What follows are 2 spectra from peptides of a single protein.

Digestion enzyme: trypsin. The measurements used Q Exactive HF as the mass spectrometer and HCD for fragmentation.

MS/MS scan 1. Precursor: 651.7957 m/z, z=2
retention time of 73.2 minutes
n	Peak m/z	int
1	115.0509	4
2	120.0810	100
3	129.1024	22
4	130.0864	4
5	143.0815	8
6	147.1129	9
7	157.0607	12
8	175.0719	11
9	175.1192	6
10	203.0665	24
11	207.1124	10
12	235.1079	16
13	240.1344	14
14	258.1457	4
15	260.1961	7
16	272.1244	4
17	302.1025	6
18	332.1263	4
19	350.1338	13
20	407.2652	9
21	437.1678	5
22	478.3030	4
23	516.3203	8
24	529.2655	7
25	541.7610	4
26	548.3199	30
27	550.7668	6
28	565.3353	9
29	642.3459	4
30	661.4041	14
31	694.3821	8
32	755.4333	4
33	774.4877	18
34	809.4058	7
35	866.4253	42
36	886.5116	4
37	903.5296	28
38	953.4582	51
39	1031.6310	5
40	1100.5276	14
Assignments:
mz,ion
120.08,imm F
129.10,y1-18
130.09,y1-17
147.11,y1
175.07,a2
203.07,b2
207.11,internal FS-28
235.11,internal FS
260.20,y2
332.13,b3-18
350.13,b3
407.27,y3
437.17,b4
478.30,y4
541.76,y10-18^2
550.77,y10^2
565.34,y5
694.38,y6
809.41,y7
866.43,y8
953.46,y9
1100.53,y10
Matches:
- SDFSGDESAFLK (prob. 99%)
Probably co-isolated: AAEKELLPYLR, 2+, precursor 651.87. Ions: b2 143.08, y1 175.12, b3 272.12, b5 529.27, y4 548.32, b6 642.35, y5 661.40, b7 755.43, y6 774.49, y7 903.53, y8 1031.63

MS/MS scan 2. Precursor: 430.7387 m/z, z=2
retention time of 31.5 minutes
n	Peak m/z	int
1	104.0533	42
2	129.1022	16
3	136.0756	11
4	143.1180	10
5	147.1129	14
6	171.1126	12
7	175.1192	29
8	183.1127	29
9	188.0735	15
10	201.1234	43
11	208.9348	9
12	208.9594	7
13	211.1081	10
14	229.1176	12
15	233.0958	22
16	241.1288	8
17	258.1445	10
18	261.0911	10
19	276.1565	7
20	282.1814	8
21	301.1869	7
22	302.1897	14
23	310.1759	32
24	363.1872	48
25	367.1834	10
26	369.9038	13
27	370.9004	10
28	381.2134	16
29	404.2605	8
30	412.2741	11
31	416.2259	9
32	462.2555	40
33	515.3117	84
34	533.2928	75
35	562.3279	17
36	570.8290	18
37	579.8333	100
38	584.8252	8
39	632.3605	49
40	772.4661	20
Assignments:
mz,ion
129.10,y1-18
147.11,y1
201.12,a2
211.11,b2-18
229.12,b2
258.14,y2-18
276.16,y2
310.18,b3-18
363.19,y3
381.21,b4-18
462.26,y4
533.29,y5
632.36,y6
Matches:
- EVVAVSEK (prob. 99%)

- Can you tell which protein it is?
  Pyruvate oxidase (BSQ49_08970, A0A3S6QQI6, Liquorilactobacillus hordei).

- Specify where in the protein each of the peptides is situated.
  EVVAVSEK (221-228), SDFSGDESAFLK (325-336).

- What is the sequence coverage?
  Coverage by residue: 20 of 582 (3%).